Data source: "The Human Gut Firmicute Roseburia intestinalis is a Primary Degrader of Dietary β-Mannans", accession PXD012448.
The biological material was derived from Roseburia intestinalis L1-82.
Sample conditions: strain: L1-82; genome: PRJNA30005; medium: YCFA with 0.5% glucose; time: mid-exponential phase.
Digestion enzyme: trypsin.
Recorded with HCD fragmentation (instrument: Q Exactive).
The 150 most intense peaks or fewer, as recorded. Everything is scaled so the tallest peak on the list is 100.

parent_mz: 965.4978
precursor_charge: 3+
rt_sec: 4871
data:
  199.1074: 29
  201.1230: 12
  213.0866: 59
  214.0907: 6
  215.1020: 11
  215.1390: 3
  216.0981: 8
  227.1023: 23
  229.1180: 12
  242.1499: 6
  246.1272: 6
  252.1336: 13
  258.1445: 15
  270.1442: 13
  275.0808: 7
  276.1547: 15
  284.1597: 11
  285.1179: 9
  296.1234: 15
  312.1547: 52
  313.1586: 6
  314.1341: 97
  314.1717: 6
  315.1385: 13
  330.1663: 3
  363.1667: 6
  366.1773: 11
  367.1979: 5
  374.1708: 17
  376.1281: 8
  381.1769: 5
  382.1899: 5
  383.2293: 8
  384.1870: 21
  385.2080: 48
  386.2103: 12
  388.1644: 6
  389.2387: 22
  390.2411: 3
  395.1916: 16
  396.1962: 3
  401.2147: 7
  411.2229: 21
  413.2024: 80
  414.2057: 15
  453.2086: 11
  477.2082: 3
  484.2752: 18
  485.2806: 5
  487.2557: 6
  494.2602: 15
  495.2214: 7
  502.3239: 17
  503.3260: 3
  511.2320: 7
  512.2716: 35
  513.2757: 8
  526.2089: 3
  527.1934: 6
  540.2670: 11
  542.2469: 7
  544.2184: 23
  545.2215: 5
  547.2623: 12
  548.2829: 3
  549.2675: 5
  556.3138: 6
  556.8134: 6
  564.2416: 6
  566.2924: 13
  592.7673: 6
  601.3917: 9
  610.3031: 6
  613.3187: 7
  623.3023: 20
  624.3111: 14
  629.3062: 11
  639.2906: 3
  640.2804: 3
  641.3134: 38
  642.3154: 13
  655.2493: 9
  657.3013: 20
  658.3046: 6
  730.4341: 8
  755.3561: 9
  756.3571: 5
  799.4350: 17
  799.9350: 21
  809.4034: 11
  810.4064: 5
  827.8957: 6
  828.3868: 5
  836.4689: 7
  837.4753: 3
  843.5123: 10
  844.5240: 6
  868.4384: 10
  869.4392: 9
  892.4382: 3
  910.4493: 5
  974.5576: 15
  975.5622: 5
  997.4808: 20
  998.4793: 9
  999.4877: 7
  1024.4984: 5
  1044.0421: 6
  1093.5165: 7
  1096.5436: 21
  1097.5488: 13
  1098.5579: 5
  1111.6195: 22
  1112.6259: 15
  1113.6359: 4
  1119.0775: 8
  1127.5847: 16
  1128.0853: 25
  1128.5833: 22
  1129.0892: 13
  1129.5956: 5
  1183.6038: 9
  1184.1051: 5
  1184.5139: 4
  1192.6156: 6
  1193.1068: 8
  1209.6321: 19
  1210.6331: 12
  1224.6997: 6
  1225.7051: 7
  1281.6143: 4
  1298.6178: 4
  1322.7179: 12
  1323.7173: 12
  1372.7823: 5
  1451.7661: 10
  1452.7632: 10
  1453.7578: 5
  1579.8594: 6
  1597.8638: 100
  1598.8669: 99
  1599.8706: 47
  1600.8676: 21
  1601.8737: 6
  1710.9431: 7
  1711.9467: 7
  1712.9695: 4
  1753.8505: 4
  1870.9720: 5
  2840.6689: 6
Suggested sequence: TPDVVEPATNC(+57.02)IPEFIHMIEVLLEK
Probability: 99%
Could also be: none
Mods: carbamidomethylation on C11 | Explained intensity: 76% | Bonds covered: 19 of 24 | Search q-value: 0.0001 | From protein: Cysteine--tRNA ligase (cysS, C7GEZ4) | Protein positions: 120-144 | Taxon: Roseburia intestinalis
What each peak is: 199.1074 -> b2 | 201.1230 -> internal VE-CO | 213.0866 -> internal PD | 214.0907 -> internal PD M+1 | 215.1020 -> internal DV | 216.0981 -> internal TN | 227.1023 -> internal EP | 229.1180 -> internal VE | 252.1336 -> internal PAT-H2O | 258.1445 -> y2-H2O | 270.1442 -> internal PAT | 275.0808 -> internal NC(+57.02) | 276.1547 -> y2 | 296.1234 -> b3-H2O | 312.1547 -> internal PDV | 313.1586 -> internal PDV M+1 | 314.1341 -> b3 | 314.1717 -> internal DVV | 315.1385 -> b3 M+1 | 374.1708 -> internal PEF | 376.1281 -> internal TNC(+57.02) | 382.1899 -> internal IHM | 384.1870 -> internal PATN | 385.2080 -> a4 | 386.2103 -> a4 M+1 | 388.1644 -> internal NC(+57.02)I | 389.2387 -> y3 | 390.2411 -> y3 M+1 | 395.1916 -> b4-H2O | 396.1962 -> b4-H2O M+1 | 411.2229 -> internal PDVV | 413.2024 -> b4 | 414.2057 -> b4 M+1 | 484.2752 -> a5 | 485.2806 -> a5 M+1 | 487.2557 -> internal IPEF | 494.2602 -> b5-H2O | 502.3239 -> y4 | 503.3260 -> y4 M+1 | 511.2320 -> internal HMIE | 512.2716 -> b5 | 513.2757 -> b5 M+1 | 540.2670 -> internal PDVVE | 544.2184 -> internal PATNC(+57.02) | 545.2215 -> internal PATNC(+57.02) M+1 | 556.3138 -> y9^2 | 556.8134 -> y9^2 M+1 | 601.3917 -> y5 | 613.3187 -> a6 | 623.3023 -> b6-H2O | 624.3111 -> internal PEFIH | 641.3134 -> b6 | 642.3154 -> b6 M+1 | 657.3013 -> internal PATNC(+57.02)I | 658.3046 -> internal PATNC(+57.02)I M+1 | 730.4341 -> y6 | 755.3561 -> internal PEFIHM | 756.3571 -> internal PEFIHM M+1 | 799.4350 -> y13^2 | 799.9350 -> y13^2 M+1 | 809.4034 -> b8 | 810.4064 -> b8 M+1 | 843.5123 -> y7 | 892.4382 -> b9-H2O | 910.4493 -> b9 | 974.5576 -> y8 | 975.5622 -> y8 M+1 | 1024.4984 -> b10 | 1111.6195 -> y9 | 1112.6259 -> y9 M+1 | 1113.6359 -> y9 M+2 | 1119.0775 -> y19-NH3^2 | 1127.5847 -> y19^2 | 1128.0853 -> y19^2 M+1 | 1128.5833 -> y19^2 M+2 | 1129.0892 -> y19^2 M+3 | 1184.5139 -> b11 | 1224.6997 -> y10 | 1225.7051 -> y10 M+1 | 1579.8594 -> y13-H2O | 1597.8638 -> y13 | 1598.8669 -> y13 M+1 | 1599.8706 -> y13 M+2 | 1600.8676 -> y13 M+3 | 1710.9431 -> y14 | 1711.9467 -> y14 M+1 | 1870.9720 -> y15